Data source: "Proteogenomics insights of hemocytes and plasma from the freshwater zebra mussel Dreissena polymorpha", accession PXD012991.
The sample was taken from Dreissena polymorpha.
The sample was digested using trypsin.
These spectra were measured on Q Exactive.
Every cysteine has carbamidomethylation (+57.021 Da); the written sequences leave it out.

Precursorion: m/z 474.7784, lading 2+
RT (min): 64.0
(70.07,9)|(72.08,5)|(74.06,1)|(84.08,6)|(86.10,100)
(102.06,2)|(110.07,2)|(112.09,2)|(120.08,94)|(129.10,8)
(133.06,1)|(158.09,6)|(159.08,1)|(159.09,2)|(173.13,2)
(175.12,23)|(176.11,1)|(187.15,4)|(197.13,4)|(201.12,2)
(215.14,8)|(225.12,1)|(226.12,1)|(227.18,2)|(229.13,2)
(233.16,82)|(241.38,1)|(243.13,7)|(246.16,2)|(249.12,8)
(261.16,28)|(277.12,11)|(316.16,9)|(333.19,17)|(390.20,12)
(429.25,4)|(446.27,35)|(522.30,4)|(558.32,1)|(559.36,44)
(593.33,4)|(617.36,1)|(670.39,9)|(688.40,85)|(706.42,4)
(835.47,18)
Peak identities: imm(L/I) = 86.10, imm(E) = 102.06, imm(R-NH3) = 112.09, imm(F) = 120.08, y1-NH3 = 158.09, internal SA = 159.08, internal IS-CO = 173.13, y1 = 175.12, internal IS = 201.12, internal EI-CO = 215.14, internal EI-H2O = 225.12, internal II = 227.18, y2-NH3 = 229.13, a2 = 233.16, internal EI = 243.13, y2 = 246.16, internal FE-CO = 249.12, b2 = 261.16, internal FE = 277.12, y3-NH3 = 316.16, y3 = 333.19, b3 = 390.20, y4-NH3 = 429.25, y4 = 446.27, y5 = 559.36, y6-H2O = 670.39, y6 = 688.40, y7 = 835.47
Ranked matches:
1) LFEIISAR, 99%
PTMs: none; Elemental formula: C44H73N11O12; Theoretical neutral mass: 947.5440 Da; Backbone bonds with an ion: 7 of 7; From protein: Eukaryotic translation initiation factor 3 subunit C (DPMN_006469, A0A9D4MRZ6); Protein's organism: Dreissena polymorpha; Observed mass: 947.542 Da